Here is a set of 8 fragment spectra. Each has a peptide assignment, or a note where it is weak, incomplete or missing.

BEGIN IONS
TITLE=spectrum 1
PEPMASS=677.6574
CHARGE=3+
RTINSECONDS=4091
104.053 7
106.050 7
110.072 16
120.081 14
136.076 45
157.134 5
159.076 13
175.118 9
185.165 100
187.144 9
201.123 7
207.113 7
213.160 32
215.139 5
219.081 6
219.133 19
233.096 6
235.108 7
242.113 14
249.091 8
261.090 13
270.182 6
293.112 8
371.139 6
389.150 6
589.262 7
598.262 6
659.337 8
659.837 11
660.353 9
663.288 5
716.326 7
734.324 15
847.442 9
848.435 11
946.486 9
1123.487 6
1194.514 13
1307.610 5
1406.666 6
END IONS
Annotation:
m/z 106.050: y1
m/z 219.133: y2
m/z 213.160: b2
m/z 270.182: b3
m/z 946.486: b9
m/z 1406.666: b13
m/z 201.123: y2-H2O
m/z 185.165: a2
m/z 159.076: internal-GT
m/z 187.144: internal-TL-CO
m/z 207.113: internal-YA-CO
m/z 215.139: internal-TL
m/z 219.081: internal-AM[Oxidation]
m/z 235.108: internal-YA
m/z 249.091: internal-M[Oxidation]T
m/z 293.112: internal-EY
m/z 104.053: imm. M
m/z 110.072: imm. H
m/z 120.081: imm. F
m/z 136.076: imm. Y
Leading candidate: VLGTFGYHAPEYAM[Oxidation]TGTLS (prob. 0.80)

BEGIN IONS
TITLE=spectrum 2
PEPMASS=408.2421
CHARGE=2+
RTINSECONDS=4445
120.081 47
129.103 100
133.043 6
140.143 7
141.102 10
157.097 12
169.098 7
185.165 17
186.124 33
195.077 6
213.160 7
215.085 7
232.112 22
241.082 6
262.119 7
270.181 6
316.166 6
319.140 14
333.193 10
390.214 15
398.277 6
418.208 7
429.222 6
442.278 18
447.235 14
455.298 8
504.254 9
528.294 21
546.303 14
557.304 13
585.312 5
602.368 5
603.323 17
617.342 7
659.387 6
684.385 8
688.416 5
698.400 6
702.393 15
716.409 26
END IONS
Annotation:
m/z 333.193: y3
m/z 390.214: y4
m/z 546.303: y5
m/z 603.323: y6
m/z 702.393: y7
m/z 213.160: b2
m/z 270.181: b3
m/z 316.166: y3-NH3
m/z 528.294: y5-H2O
m/z 585.312: y6-H2O
m/z 684.385: y7-H2O
m/z 185.165: a2
Leading candidate: LVGRGTGR (prob. 0.25)

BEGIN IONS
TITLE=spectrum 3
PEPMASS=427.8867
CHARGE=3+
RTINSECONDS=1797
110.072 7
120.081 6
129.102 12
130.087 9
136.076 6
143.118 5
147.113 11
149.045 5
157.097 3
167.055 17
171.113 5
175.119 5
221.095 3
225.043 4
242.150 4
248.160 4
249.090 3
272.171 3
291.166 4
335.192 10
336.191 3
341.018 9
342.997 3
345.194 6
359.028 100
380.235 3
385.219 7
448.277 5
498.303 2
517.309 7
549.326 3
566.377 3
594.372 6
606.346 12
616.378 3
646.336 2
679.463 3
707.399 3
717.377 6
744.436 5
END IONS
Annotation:
m/z 147.113: y1
m/z 291.166: y3
m/z 385.219: b3
m/z 498.303: b4
m/z 129.102: y1-H2O
m/z 130.087: y1-NH3
m/z 136.076: imm. Y
Leading candidate: LRDITDNYGSK (prob. 0.80)

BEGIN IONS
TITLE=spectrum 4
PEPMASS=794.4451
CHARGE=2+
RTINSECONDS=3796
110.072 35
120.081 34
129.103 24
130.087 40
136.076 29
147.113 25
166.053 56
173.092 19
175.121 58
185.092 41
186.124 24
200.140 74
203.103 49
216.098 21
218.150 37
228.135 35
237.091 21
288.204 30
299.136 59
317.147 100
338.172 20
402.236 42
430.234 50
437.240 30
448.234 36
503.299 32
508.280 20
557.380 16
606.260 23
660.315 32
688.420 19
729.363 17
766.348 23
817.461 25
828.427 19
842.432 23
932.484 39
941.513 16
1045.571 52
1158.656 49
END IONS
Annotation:
m/z 147.113: y1
m/z 218.150: y2
m/z 503.299: y4
m/z 688.420: y5
m/z 817.461: y6
m/z 932.484: y7
m/z 1045.571: y8
m/z 1158.656: y9
m/z 203.103: b2
m/z 317.147: b3
m/z 430.234: b4
m/z 129.103: y1-H2O
m/z 130.087: y1-NH3
m/z 200.140: y2-H2O
m/z 185.092: b2-H2O
m/z 299.136: b3-H2O
m/z 402.236: a4
m/z 216.098: internal-TN
m/z 228.135: internal-NI
Leading candidate: TTNILLDEK[Carbamidomethyl]WVAK (prob. 0.75)

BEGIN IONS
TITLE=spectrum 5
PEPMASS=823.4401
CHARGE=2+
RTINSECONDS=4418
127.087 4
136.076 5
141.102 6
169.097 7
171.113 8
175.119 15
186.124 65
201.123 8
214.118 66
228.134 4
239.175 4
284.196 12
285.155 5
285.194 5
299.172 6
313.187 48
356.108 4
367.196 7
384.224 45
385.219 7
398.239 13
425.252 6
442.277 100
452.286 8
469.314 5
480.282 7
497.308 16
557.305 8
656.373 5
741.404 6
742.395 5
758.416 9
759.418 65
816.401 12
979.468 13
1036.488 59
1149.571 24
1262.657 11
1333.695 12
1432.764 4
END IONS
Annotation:
m/z 175.119: y1
m/z 442.277: y4
m/z 557.305: y5
m/z 656.373: y6
m/z 816.401: y7
m/z 979.468: y8
m/z 1036.488: y9
m/z 1149.571: y10
m/z 1262.657: y11
m/z 1333.695: y12
m/z 1432.764: y13
m/z 214.118: b2
m/z 313.187: b3
m/z 384.224: b4
m/z 497.308: b5
m/z 425.252: y4-NH3
m/z 367.196: b4-NH3
m/z 480.282: b5-NH3
m/z 186.124: a2
m/z 285.194: a3
m/z 469.314: a5
m/z 171.113: internal-VA
m/z 284.196: internal-VAL
m/z 136.076: imm. Y
Leading candidate: NVVALLGYC[Carbamidomethyl]VDGPLR (prob. 0.99)

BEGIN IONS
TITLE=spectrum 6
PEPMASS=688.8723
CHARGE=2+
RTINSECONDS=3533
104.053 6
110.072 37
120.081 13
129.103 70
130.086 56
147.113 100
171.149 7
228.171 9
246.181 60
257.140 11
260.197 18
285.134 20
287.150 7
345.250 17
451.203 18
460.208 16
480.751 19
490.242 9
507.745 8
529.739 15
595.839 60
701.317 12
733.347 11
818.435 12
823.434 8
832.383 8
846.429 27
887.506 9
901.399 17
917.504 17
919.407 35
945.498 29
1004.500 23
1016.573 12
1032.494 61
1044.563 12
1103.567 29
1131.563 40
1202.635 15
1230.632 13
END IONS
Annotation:
m/z 147.113: y1
m/z 246.181: y2
m/z 345.250: y3
m/z 887.506: y8
m/z 595.839: y10²⁺
m/z 490.242: b4
m/z 832.383: b7
m/z 919.407: b8
m/z 460.208: b8²⁺
m/z 1032.494: b9
m/z 1131.563: b10
m/z 1230.632: b11
m/z 129.103: y1-H2O
m/z 130.086: y1-NH3
m/z 228.171: y2-H2O
m/z 901.399: b8-H2O
m/z 451.203: b8-H2O²⁺
m/z 507.745: b9-H2O²⁺
m/z 1004.500: a9
m/z 1103.567: a10
m/z 1202.635: a11
m/z 104.053: imm. M
m/z 120.081: imm. F
Leading candidate: ADFRPNMSIVVK (prob. 0.99)

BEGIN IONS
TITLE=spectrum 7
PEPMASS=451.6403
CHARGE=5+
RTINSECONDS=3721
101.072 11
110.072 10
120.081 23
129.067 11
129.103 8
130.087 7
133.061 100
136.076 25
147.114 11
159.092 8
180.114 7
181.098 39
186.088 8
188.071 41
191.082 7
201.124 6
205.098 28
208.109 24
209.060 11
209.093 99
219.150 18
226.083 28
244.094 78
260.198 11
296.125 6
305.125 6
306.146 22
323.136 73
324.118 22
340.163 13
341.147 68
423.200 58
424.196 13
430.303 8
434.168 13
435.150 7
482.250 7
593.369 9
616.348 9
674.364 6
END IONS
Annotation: no assignments
Leading candidate: not identified

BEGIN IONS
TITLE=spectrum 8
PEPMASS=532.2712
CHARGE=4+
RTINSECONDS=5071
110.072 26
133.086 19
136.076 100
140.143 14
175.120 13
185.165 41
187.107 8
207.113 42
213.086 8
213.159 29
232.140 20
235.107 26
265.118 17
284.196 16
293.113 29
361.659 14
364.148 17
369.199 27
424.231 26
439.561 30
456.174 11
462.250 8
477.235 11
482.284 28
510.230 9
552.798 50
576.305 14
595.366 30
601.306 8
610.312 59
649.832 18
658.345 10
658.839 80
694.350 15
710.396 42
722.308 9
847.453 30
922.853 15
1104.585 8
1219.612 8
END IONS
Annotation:
m/z 175.120: y1
m/z 232.140: y2
m/z 369.199: y3
m/z 482.284: y4
m/z 595.366: y5
m/z 710.396: y6
m/z 847.453: y7
m/z 424.231: y7²⁺
m/z 1104.585: y10
m/z 552.798: y10²⁺
m/z 1219.612: y11
m/z 610.312: y11²⁺
m/z 658.839: y12²⁺
m/z 439.561: y12³⁺
m/z 694.350: y13²⁺
m/z 213.159: b2
m/z 284.196: b3
m/z 576.305: b5
m/z 601.306: y11-H2O²⁺
m/z 649.832: y12-H2O²⁺
m/z 185.165: a2
m/z 207.113: internal-AY-CO
m/z 213.086: internal-PN[Deamidated]
m/z 235.107: internal-AY
m/z 265.118: internal-YE-CO
m/z 293.113: internal-YE
m/z 364.148: internal-AYE
m/z 456.174: internal-YEY
m/z 477.235: internal-LAYE
m/z 110.072: imm. H
m/z 136.076: imm. Y
Leading candidate: VLAYEYAPN[Deamidated]GSLHDILHGR (prob. 0.99)

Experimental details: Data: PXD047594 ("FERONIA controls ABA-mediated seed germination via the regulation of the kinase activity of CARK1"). Derived from Arabidopsis thaliana. Sample details: material: immunoprecipitated protein; extract: immunoprecipitation, tryptic digest. Protease: trypsin. Instrument: Q Exactive HF; fragmentation: HCD.